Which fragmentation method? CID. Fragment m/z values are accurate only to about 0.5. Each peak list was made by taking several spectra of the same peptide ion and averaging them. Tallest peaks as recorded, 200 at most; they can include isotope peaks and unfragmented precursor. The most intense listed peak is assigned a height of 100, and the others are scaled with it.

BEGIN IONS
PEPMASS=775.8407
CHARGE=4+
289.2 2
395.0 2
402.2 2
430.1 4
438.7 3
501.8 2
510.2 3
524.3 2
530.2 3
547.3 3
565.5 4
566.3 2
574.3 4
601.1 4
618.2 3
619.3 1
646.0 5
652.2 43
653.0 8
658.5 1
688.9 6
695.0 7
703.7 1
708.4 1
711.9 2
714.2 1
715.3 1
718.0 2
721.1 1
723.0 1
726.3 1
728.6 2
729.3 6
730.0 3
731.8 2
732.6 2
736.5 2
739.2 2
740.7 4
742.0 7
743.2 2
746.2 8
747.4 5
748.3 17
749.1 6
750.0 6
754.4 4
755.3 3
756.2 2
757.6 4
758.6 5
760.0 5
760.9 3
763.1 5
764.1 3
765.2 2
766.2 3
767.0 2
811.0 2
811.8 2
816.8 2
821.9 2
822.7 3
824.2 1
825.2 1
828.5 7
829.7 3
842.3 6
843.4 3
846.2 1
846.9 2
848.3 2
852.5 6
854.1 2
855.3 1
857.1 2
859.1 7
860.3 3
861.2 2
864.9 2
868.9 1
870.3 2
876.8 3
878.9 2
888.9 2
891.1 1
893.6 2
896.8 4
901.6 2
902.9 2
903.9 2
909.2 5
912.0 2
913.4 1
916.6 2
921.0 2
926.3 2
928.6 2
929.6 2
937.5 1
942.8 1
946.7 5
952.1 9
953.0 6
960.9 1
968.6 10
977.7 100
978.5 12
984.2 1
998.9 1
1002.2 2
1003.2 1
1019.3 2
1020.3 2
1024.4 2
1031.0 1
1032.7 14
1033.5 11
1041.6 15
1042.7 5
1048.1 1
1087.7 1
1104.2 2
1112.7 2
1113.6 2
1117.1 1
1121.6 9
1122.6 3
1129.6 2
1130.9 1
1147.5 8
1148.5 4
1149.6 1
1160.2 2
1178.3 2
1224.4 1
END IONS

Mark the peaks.
618.2 is b6 | 619.3 is b6 M+1 | 652.2 is y16^3+ | 746.2 is b7 | 748.3 is y18^3+ | 952.1 is y24^3+ | 968.6 is y16-H2O^2+ or y16-NH3^2+ | 977.7 is y16^2+ | 1019.3 is b9 | 1020.3 is b9 M+1 | 1032.7 is y17-H2O^2+ or y17-NH3^2+ | 1041.6 is y17^2+ | 1121.6 is y18^2+ | 1147.5 is b10 | 1148.5 is b10 M+1

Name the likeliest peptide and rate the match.
FVEGNAQLC[+57.0215]QPEYIHIC[+57.0215]DGSEEEYGR (99%)

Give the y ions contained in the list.
y16, y17, y18 and y24.

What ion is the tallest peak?
The ion y16^2+ gives the peak at m/z 977.7; it corresponds to the last 16 residues (PEYIHICDGSEEEYGR), charge 2+.

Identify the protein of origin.
Phosphoenolpyruvate carboxykinase, cytosolic [GTP] (Pck1, P07379), residues 30 to 55.

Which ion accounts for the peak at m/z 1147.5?
Ion b10 is the peak at m/z 1147.5: the first 10 residues (FVEGNAQLCQ), charge 1+.